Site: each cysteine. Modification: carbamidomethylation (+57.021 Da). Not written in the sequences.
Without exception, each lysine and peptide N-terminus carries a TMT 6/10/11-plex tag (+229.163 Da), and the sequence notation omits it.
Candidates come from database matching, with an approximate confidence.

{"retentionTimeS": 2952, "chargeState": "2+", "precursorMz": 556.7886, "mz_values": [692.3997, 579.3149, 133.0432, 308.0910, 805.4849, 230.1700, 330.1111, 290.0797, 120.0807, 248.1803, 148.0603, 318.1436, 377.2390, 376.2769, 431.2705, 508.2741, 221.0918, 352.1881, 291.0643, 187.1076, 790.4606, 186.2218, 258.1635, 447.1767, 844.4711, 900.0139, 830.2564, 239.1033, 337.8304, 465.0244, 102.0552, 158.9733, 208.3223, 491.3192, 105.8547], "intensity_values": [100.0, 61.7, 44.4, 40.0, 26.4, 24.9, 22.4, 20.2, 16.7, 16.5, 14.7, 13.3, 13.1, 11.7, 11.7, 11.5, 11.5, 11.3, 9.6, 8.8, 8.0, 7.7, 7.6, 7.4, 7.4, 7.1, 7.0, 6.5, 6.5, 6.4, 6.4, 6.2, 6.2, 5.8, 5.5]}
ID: FMALICE 99%
Modified residues: only the fixed ones; Calculated mass: 1111.5609 Da; Precursor mass error: +1.6 ppm; Share of listed intensity explained: 64%; Cleavages seen: 6 of 6; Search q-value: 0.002; Protein match: Coronin-1A (Coro1a, O89053); Position in protein: 46-52; Residues the ladder does not order: none
Matched peaks: 692.40 -> b4, 579.31 -> b3, 133.04 -> immonium C(cam), 308.09 -> y2, 805.48 -> b5, 230.17 -> cleaved tag, 290.08 -> y2-18, 120.08 -> immonium F, 148.06 -> y1, 377.24 -> b1, 508.27 -> b2, 102.06 -> immonium E

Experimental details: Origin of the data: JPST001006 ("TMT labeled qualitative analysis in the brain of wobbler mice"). Taxonomy: Mus musculus. The sample: material: brain; tmt mix: wobbler and wild type; fraction: 5. Protease: trypsin. The instrument used was Q Exactive.